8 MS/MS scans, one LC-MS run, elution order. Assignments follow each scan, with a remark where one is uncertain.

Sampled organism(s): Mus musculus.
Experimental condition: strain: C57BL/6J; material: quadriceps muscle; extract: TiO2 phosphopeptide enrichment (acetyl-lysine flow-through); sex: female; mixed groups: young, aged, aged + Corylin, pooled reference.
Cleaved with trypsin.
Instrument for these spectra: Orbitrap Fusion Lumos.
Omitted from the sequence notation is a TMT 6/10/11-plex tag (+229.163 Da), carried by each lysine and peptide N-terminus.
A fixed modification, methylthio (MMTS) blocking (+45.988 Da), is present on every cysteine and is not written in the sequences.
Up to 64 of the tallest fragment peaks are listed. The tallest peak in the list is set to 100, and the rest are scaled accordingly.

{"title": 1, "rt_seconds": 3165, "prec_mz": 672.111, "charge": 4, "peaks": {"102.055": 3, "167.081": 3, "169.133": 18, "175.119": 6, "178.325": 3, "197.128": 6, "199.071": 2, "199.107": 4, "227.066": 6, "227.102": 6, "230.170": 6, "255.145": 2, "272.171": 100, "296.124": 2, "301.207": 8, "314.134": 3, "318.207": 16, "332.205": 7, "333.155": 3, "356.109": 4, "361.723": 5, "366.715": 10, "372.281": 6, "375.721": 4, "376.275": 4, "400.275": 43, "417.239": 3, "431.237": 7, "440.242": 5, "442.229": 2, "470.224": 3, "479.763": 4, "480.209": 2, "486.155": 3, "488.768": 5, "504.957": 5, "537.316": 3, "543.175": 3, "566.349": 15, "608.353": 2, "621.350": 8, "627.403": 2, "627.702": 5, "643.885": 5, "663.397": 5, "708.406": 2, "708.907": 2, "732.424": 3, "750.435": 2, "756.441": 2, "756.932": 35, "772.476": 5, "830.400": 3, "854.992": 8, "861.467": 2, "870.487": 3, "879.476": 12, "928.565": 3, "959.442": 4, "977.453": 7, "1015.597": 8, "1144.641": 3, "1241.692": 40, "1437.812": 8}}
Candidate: AVPS[+79.9663]PSEPVPESGVVSIKDPR 99%
PTMs: phosphorylation on S4 | Formula: C110[13C]8H196N27[15N]2O39P | Share of listed intensity explained: 62% | Bond coverage: 8 of 20 | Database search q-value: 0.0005 | From protein: Microtubule-associated protein (Map4, A0A0G2JFH2) | Position in protein: 427-447 | Residues whose order the peaks leave open: P3-E7, P8-V9, S12-D19
Annotated peaks: 272.17 (y2), 400.28 (b2), 756.93 (y12^2+), 169.13 (internal VP-28), 566.35 (b4-98), 879.48 (b7-98), 301.21 (b1), 854.99 (y14^2+), 977.45 (b7), 227.10 (internal EP), 197.13 (internal VP), 175.12 (y1), 230.17 (intact tag), 372.28 (a2), 643.89 (y10^2+), 663.40 (b5-98), 504.96 (y12^3+), 959.44 (b7-18), 199.11 (internal EP-28), 830.40 (b6-18), 102.06 (imm. E), 470.22 (internal PESGV), 314.13 (internal PSE), 255.15 (y2-17), 708.91 (y11^2+ isotope), 750.44 (b6-98), 708.41 (y11^2+), 296.12 (internal PSE-18)

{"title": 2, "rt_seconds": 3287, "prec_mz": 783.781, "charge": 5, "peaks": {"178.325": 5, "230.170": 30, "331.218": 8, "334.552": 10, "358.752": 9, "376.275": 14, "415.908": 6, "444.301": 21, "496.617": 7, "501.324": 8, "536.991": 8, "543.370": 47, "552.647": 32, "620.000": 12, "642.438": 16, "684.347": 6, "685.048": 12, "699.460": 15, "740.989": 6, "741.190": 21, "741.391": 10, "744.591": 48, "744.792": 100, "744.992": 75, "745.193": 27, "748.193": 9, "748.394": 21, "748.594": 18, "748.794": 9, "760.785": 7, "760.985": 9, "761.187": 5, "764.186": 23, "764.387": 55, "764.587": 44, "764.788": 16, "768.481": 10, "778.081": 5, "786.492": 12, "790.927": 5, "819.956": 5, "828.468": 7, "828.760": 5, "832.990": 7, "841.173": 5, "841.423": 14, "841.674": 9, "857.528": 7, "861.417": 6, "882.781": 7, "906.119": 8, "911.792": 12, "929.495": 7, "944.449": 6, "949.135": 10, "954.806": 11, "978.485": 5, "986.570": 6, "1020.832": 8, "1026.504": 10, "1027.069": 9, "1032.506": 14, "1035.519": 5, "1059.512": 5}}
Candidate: TLVVGSAESYTSRPS[+79.9663]DSDVS[+79.9663]LEEDREALRK 50% / TLVVGSAES[+79.9663]YTSRPSDSDVS[+79.9663]LEEDREALRK 20% / TLVVGSAESYTS[+79.9663]RPSDSDVS[+79.9663]LEEDREALRK 10% / TLVVGSAESYT[+79.9663]SRPSDSDVS[+79.9663]LEEDREALRK 5%
From protein: Voltage-dependent L-type calcium channel subunit beta-1 (Cacnb1, A2A542) | Position in protein: 7-36
Annotated peaks for the first candidate: 764.39 (precursor-98^5+ isotope), 543.37 (b3), 764.59 (precursor-98^5+ 2nd isotope), 230.17 (intact tag), 764.19 (precursor-98^5+), 444.30 (b2), 642.44 (b4), 764.79 (precursor-98^5+ 3rd isotope), 699.46 (b5), 376.28 (y1), 1032.51 (b18-98^2+), 786.49 (b6), 334.55 (y6^3+), 768.48 (b6-18), 358.75 (y4^2+), 501.32 (y6^2+), 331.22 (b1), 857.53 (b7), 828.47 (y12-98^2+), 929.50 (y14-98^2+), 496.62 (y10^3+), 415.91 (y8^3+), 986.57 (b8), 978.49 (y14^2+), 790.93 (b13^2+)

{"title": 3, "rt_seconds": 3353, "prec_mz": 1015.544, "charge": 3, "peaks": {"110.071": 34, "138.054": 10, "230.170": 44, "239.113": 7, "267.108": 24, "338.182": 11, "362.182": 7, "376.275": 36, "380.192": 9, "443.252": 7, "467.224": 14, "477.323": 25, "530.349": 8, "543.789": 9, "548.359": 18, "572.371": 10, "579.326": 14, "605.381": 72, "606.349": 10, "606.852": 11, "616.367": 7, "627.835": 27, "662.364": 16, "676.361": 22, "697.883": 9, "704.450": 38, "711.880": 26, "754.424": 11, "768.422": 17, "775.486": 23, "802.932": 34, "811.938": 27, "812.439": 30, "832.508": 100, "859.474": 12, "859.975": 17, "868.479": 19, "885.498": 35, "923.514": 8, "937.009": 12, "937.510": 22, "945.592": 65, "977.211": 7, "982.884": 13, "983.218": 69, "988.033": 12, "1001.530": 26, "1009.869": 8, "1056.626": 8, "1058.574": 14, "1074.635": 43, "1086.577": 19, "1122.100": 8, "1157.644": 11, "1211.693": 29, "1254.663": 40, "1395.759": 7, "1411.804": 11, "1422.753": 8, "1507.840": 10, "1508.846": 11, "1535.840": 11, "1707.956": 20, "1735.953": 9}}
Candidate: SVRPTDSNVS[+79.9663]PAISIHEIGAVGATK 99%
PTMs: phosphorylation on S10 | Formula: C123[13C]8H221N34[15N]2O44P | Share of listed intensity explained: 79% | Bond coverage: 14 of 24 | From protein: Phosphorylase b kinase regulatory subunit alpha, skeletal muscle isoform (Phka1, P18826) | Position in protein: 973-997 | Residues whose order the peaks leave open: S1-R3, P4-D6, S7-N8, V9-I13, S14-I15
Annotated peaks: 832.51 (y7), 605.38 (y4), 945.59 (y8), 230.17 (intact tag), 1074.64 (y9), 1254.66 (b10-98), 704.45 (y5), 376.28 (y1), 885.50 (b6), 110.07 (imm. H), 812.44 (b14-98^2+ isotope), 1211.69 (y10), 811.94 (b14-98^2+), 627.84 (b10-98^2+), 1001.53 (b17-98^2+), 711.88 (b12-98^2+), 477.32 (y2), 267.11 (internal HE), 775.49 (y6), 937.51 (b16-98^2+ isotope), 676.36 (b11-98^2+), 1086.58 (b8), 868.48 (b6-17), 548.36 (y3), 768.42 (b13-98^2+), 1058.57 (a8), 467.22 (internal SIHE), 982.88 (precursor-98^3+), 937.01 (b16-98^2+), 338.18 (internal SIH), 1411.80 (y12), 606.85 (y10^2+ isotope), 1535.84 (b13-98), 572.37 (b3), 606.35 (y10^2+), 1735.95 (b15-98), 380.19 (internal IHE), 543.79 (b8^2+), 1009.87 (precursor-17^3+), 1422.75 (b12-98), 1056.63 (y9-18), 1122.10 (b20-98^2+), 530.35 (y3-18), 239.11 (internal HE-28), 362.18 (internal IHE-18), 443.25 (b6^2+)

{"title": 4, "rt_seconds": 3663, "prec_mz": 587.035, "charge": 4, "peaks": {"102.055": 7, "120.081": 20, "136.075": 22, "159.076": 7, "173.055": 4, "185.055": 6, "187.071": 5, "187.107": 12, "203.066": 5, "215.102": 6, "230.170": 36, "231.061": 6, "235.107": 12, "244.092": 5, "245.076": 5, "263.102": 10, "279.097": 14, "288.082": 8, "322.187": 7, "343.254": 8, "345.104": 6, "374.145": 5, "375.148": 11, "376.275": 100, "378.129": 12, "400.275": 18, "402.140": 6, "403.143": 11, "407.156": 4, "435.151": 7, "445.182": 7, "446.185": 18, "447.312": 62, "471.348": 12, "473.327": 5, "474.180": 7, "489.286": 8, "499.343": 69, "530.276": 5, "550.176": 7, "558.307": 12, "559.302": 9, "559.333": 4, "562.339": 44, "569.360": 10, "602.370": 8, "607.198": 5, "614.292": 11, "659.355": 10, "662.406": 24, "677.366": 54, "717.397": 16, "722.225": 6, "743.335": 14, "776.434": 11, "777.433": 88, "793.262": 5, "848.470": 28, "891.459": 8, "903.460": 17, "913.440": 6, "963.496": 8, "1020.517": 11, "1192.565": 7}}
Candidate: LGVYDADGDGDFDVDDAK 99%
PTMs: only the fixed ones | Formula: C96[13C]8H155N21[15N]2O38 | Share of listed intensity explained: 76% | Bond coverage: 15 of 17 | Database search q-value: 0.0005 | From protein: Aspartyl/asparaginyl beta-hydroxylase (Asph, Q8BSY0) | Position in protein: 96-113 | Residues whose order the peaks leave open: D9-G10, D11-F12
Annotated peaks: 376.28 (y1), 777.43 (b5), 499.34 (b3), 447.31 (y2), 677.37 (y4), 562.34 (y3), 230.17 (intact tag), 848.47 (b6), 662.41 (b4), 136.08 (imm. Y), 120.08 (imm. F), 400.28 (b2), 279.10 (internal YD), 187.11 (internal DV-28), 471.35 (a3), 235.11 (internal DF-28), 378.13 (internal DFD), 1020.52 (b8), 776.43 (y5), 263.10 (internal DF), 659.36 (y4-18), 963.50 (b7), 343.25 (b1), 891.46 (y6), 288.08 (internal DGD), 159.08 (internal DA-28), 1192.57 (b10), 435.15 (internal DGDF), 231.06 (internal DD), 215.10 (internal DV), 345.10 (internal DGDG), 187.07 (internal DA), 244.09 (internal ADG), 203.07 (internal DD-28), 173.06 (internal DG)
Apparently also in the isolation window: TTGLDEGLEYEFR (3+), giving 322.19 (y2), 489.29 (b3), 602.37 (b4), 614.29 (y4), 717.40 (b5), 743.34 (y5), 903.46 (b7), 913.44 (y7)

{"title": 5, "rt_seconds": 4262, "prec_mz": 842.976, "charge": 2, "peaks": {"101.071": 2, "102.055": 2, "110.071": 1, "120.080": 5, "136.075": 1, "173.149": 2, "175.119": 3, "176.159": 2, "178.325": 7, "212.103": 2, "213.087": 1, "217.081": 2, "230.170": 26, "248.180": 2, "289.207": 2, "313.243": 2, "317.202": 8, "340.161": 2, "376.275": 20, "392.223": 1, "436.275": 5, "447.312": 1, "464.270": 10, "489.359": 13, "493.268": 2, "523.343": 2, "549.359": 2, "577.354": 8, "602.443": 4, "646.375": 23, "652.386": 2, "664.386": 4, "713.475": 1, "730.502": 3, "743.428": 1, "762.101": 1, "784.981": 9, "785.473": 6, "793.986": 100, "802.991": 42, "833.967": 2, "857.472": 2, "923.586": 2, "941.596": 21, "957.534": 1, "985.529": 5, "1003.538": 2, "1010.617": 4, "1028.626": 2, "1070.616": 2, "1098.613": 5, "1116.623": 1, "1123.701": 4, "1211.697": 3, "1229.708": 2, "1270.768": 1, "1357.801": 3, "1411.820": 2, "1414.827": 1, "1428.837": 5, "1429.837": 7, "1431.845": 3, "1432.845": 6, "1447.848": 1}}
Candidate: SFLS[+79.9663]PNQILK 99%
PTMs: phosphorylation on S4 | Formula: C69[13C]8H128N15[15N]2O22P | Share of listed intensity explained: 68% | Bond coverage: 8 of 9 | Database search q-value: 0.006 | From protein: ATP synthase peripheral stalk subunit OSCP, mitochondrial (Atp5po, Q9DB20) | Position in protein: 163-172 | Residues whose order the peaks leave open: P5-N6
Annotated peaks: 793.99 (precursor-98^2+), 230.17 (intact tag), 646.38 (b4-98), 941.60 (y6), 376.28 (y1), 489.36 (y2), 464.27 (b2), 577.35 (b3), 317.20 (b1), 120.08 (imm. F), 436.28 (a2), 985.53 (b7-98), 1098.61 (b8-98), 1010.62 (y7-98), 602.44 (y3), 1123.70 (y8-98), 730.50 (y4), 1211.70 (b9-98), 549.36 (a3), 833.97 (precursor-18^2+), 289.21 (a1), 857.47 (b6-98), 212.10 (internal PN), 340.16 (internal PNQ), 101.07 (imm. Q), 743.43 (b5-98), 1270.77 (y9-98), 713.48 (y4-17)

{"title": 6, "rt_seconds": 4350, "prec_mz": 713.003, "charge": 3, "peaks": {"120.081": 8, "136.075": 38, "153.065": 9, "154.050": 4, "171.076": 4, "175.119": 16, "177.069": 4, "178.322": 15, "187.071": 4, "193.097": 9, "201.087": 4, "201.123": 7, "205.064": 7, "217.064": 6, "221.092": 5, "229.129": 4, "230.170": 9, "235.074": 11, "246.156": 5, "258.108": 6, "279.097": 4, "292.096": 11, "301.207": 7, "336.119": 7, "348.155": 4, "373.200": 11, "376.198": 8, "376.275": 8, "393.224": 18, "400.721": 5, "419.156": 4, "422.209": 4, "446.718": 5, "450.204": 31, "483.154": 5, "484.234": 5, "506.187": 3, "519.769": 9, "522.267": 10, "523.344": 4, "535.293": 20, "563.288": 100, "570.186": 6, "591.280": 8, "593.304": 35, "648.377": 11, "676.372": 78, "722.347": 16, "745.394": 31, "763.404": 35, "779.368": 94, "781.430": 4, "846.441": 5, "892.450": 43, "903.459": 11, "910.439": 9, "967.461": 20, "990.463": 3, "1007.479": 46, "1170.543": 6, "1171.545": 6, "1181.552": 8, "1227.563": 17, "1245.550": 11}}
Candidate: ACLISM[+15.9949]GYDLGEAEFAR 99%
PTMs: oxidation on M6 | Formula: C89[13C]4H146N21[15N]O29S3 | Share of listed intensity explained: 89% | Bond coverage: 16 of 16 | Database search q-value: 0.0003 | From protein: Alpha-actinin-2 (Actn2, Q9JI91) | Position in protein: 780-796 | Residues whose order the peaks leave open: none
Annotated peaks: 563.29 (b3), 779.37 (y7), 676.37 (b4), 1007.48 (y9), 892.45 (y8), 136.08 (imm. Y), 593.30 (y5), 763.40 (b5), 745.39 (b5-18), 450.20 (b2), 535.29 (a3), 967.46 (b7), 393.22 (y3), 1227.56 (y11), 175.12 (y1), 722.35 (y6), 292.10 (internal SM[+15.9949]G), 235.07 (internal SM[+15.9949]), 903.46 (b7-64), 648.38 (a4), 1245.55 (b9), 522.27 (y4), 193.10 (internal GY-28), 910.44 (b6), 230.17 (intact tag), 1181.55 (b9-64), 120.08 (imm. F), 376.20 (y3-17), 301.21 (b1), 205.06 (internal M[+15.9949]G), 201.12 (internal IS), 336.12 (internal GYD), 1171.55 (y10 isotope), 258.11 (internal GEA), 1170.54 (y10), 217.06 (internal SM[+15.9949]-18), 246.16 (y2), 846.44 (b6-64), 221.09 (internal GY), 483.15 (internal M[+15.9949]GYD), 201.09 (internal EA), 187.07 (internal GE), 348.16 (internal AEF), 229.13 (y2-17), 279.10 (internal YD), 422.21 (a2), 177.07 (internal M[+15.9949]G-28)

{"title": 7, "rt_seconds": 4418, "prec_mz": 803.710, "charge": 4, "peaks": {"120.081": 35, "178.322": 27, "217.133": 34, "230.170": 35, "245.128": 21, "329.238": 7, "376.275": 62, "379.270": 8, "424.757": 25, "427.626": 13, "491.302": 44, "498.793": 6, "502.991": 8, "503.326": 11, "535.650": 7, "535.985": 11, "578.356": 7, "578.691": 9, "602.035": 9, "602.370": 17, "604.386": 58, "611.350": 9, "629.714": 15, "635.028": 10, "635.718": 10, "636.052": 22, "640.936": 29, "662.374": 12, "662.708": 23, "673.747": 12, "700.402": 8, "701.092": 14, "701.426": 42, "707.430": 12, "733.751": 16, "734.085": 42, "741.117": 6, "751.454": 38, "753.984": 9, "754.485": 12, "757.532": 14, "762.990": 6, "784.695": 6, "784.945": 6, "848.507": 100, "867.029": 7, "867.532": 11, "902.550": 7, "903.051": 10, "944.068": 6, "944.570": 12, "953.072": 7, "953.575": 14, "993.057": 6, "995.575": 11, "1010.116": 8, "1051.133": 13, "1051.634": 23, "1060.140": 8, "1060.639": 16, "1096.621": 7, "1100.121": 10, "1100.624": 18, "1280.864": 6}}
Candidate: VAKPKS[+79.9663]PEPEATLTFPFLDK 99%
PTMs: phosphorylation on S6 | Formula: C136[13C]16H244N27[15N]4O41P | Share of listed intensity explained: 61% | Bond coverage: 10 of 19 | From protein: LIM and calponin homology domains-containing protein 1 (Limch1, Q3UH68) | Position in protein: 714-733 | Residues whose order the peaks leave open: A2-K3, P4-E8, P9-L13
Annotated peaks: 848.51 (y5), 376.28 (y1), 604.39 (y3), 491.30 (y2), 751.45 (y4), 230.17 (intact tag), 120.08 (imm. F), 217.13 (internal FP-28), 640.94 (b6-98^2+), 424.76 (y5^2+), 245.13 (internal FP), 1100.62 (b14-17^2+), 1060.64 (b14-98^2+ isotope), 953.58 (b12-98^2+ isotope), 757.53 (b3), 754.49 (b8-98^2+ isotope), 867.53 (b10-98^2+ isotope), 535.99 (b8^3+ isotope), 995.58 (y6), 903.05 (b11-98^2+ isotope), 1100.12 (b14-18^2+), 753.98 (b8-98^2+), 1060.14 (b14-98^2+), 379.27 (b3^2+), 1096.62 (y7), 902.55 (b11-98^2+), 953.07 (b12-98^2+), 329.24 (b1), 535.65 (b8^3+), 867.03 (b10-98^2+), 993.06 (b12-18^2+), 1280.86 (b6-98)

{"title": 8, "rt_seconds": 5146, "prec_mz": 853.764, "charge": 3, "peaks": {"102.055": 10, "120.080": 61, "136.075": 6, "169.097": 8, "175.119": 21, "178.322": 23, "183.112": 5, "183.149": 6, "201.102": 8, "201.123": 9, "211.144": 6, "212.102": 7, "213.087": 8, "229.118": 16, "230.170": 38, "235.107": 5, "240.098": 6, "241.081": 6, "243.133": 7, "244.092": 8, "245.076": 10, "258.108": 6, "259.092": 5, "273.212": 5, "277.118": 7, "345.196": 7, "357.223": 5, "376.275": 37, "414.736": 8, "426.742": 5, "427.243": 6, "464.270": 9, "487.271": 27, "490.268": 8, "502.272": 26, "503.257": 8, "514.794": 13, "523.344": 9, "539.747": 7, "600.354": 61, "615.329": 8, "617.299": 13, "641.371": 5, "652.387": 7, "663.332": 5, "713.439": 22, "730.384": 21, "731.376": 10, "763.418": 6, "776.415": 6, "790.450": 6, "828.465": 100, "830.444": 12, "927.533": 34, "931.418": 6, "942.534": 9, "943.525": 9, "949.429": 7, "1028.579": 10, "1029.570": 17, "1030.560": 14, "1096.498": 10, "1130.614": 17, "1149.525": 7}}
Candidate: DAAIIDVTSS[+79.9663]FTSLVLDNVNR 55% / DAAIIDVTS[+79.9663]SFTSLVLDNVNR 40%
Annotated peaks for the first candidate: 828.47 (b6), 120.08 (imm. F), 600.35 (b4), 230.17 (intact tag), 927.53 (b7), 487.27 (b3), 502.27 (y4), 713.44 (b5), 175.12 (y1), 730.38 (y6), 1130.61 (y10), 1029.57 (y9), 229.12 (internal ID), 617.30 (y5), 1028.58 (b8), 942.53 (y8), 201.12 (internal VT), 345.20 (b1), 183.11 (internal VT-18)